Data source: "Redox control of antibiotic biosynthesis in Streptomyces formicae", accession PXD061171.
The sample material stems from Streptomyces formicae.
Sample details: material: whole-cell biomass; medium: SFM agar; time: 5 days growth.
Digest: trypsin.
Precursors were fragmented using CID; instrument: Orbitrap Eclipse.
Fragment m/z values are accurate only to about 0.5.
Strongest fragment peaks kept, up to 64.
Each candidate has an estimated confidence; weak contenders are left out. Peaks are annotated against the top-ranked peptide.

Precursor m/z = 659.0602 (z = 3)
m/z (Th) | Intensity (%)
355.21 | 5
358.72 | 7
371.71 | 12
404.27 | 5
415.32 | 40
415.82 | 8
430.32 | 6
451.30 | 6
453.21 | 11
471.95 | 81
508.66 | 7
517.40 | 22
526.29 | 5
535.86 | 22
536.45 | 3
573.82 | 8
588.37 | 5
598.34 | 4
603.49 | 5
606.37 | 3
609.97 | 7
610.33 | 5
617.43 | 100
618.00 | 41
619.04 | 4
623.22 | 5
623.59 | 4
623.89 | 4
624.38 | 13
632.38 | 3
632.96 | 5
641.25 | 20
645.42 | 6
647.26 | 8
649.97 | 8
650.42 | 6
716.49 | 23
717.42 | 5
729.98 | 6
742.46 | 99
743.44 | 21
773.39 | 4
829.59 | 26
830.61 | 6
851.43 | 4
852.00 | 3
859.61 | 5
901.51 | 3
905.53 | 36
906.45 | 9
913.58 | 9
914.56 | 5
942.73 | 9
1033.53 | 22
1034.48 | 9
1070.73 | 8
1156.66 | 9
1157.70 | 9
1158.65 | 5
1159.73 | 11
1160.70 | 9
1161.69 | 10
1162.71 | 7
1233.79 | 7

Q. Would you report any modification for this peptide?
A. Yes, the peptide has a TMTpro tag on the N-terminus.

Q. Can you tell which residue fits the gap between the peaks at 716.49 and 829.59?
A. Gap of 113.10 observed, consistent with residue mass 113.08 for leucine or isoleucine (L/I).

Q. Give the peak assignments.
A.
y8++ 371.71
b6++ 415.32
y4 430.32
y9++ 453.21
b7++ 471.95
y5 or y10++ 517.40
b8++ 535.86
y11++ 573.82
y6 588.37
b4 or b9++ 617.43
y7 645.42
b5 716.49
b5 iso1 717.42
b12++ 729.98
y8 742.46
y8 iso1 743.44
b6 829.59
b6 iso1 830.61
y9 905.53
y9 iso1 906.45
b7 942.73
y10 1033.53
y10 iso1 1034.48
b8 1070.73
b9 1233.79

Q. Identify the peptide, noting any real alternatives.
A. [TMTpro]-GVVGVLIQYPGASGVVR (99%)

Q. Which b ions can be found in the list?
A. b5, b6, b7, b8, b9 and b12.

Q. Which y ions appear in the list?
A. y4, y6, y7, y8, y9, y10 and y11.

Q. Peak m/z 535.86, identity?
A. The ion b8++ gives the peak at m/z 535.86; it corresponds to the first 8 residues (GVVGVLIQ), charge 2+.

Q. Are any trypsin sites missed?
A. Missed cleavages: none.